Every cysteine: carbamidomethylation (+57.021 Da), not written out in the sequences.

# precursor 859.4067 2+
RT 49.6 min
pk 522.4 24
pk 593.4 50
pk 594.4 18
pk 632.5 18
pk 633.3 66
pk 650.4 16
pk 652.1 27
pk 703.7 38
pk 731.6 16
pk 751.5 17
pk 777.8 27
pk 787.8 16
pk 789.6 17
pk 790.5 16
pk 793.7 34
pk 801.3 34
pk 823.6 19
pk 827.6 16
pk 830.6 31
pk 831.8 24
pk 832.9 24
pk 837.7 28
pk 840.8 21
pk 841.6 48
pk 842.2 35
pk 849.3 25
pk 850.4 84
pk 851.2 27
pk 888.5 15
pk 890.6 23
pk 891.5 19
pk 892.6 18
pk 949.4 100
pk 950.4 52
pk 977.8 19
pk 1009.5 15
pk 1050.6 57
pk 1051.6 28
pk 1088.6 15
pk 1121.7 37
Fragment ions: 522.4 y4, 593.4 y5, 594.4 y5+i, 650.4 b7-18, 850.4 precursor-18(2+), 892.6 y8, 949.4 y9, 950.4 y9+i, 1050.6 y10, 1051.6 y10+i, 1121.7 y11
Best hit: YMSGGTATGDAIAFTVR (90%)
Monoisotopic mass: 1716.8141 Da | Explained intensity: 40% | Bond coverage: 6 of 16 | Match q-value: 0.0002 | Source protein: Cochlin (Coch, Q62507) | Position in protein: 441-457 | Neutral mass: 1716.799 Da

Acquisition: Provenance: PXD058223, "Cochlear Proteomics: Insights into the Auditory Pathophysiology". Species: Mus musculus. Conditions of this sample: strain: BALB/c; material: cochlea. Proteins were cut into peptides with trypsin. Setup: LTQ Orbitrap Velos, CID. Fragment m/z values are accurate only to about 0.5.